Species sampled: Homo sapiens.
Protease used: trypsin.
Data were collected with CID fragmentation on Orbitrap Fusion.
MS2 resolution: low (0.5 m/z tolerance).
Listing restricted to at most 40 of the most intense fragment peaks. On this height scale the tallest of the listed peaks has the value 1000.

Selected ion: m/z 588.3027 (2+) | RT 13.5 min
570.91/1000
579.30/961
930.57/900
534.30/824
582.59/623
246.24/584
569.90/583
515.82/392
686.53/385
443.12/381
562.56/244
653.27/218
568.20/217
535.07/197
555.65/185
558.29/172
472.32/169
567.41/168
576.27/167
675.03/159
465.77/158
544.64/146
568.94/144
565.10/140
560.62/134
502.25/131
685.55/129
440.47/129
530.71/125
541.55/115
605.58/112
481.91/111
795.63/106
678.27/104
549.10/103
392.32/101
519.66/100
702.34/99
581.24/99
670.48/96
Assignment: [+229.1629]-NRADEDAR
Assignment confidence: 75%
Precursor neutral mass: 1174.591 Da
Interpreted peaks: 246.24 = y2 | 472.32 = a2 or y4-H2O | 579.30 = parent-H2O++ | 605.58 = y5 | 686.53 = b4 | 930.57 = b6